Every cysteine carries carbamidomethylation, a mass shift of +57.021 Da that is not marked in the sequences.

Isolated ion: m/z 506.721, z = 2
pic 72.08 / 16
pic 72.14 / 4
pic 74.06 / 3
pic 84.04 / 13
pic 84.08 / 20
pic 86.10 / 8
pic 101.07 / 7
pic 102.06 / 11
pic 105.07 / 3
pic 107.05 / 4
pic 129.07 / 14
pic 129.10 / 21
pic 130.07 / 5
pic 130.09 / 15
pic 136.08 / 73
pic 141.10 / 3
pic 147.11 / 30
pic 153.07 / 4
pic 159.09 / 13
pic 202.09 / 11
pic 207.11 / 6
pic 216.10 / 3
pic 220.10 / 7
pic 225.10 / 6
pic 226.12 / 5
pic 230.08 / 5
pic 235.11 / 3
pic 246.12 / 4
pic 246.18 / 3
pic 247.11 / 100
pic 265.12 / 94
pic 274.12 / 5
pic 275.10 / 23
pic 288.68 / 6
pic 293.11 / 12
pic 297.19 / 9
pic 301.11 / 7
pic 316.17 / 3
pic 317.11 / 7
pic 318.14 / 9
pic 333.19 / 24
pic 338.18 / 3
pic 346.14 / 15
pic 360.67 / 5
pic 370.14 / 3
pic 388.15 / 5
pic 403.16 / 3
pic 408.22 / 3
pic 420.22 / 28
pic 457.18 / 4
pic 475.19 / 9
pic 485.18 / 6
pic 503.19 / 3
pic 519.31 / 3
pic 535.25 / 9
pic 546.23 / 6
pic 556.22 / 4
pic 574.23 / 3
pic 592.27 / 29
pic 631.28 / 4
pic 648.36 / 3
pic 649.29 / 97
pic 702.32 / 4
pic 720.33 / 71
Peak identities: 84.04 imm(E-H2O), 84.08 imm(K-NH3), 101.07 internal AG-CO, 102.06 a1, 129.07 internal AG, 129.10 y1-H2O, 130.09 y1-NH3, 136.08 imm(Y), 147.11 y1, 159.09 imm(W), 207.11 internal YA-CO, 230.08 internal GGD, 235.11 internal YA, 246.12 internal SW-CO, 265.12 a2, 274.12 internal SW, 275.10 b2-H2O, 293.11 b2, 301.11 internal AGGD, 316.17 y2-NH3, 317.11 internal GGDS, 333.19 y2, 346.14 b3-H2O, 360.67 y7²⁺, 403.16 b4-H2O, 420.22 y3, 535.25 y4, 592.27 y5, 631.28 y6-H2O, 649.29 y6, 702.32 y7-H2O, 720.33 y7
Top candidate: EYAGGDSWK - 99%
Elemental formula: C45H61N11O16
Calculated mass: 1011.4298 Da
Explained intensity: 72%
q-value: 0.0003
Protein match: Pullulanase, type I (pulA, D8DXY8)
Protein positions: 561-569
Organism: Segatella baroniae
Neutral mass: 1011.427 Da

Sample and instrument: Sample species: Segatella baroniae B14. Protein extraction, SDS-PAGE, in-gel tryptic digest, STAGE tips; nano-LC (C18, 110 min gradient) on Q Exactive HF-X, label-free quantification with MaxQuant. Experimental condition: strain: B14; material: cells; medium: M2-B. Protein digestion was performed with trypsin. Fragmentation type: HCD.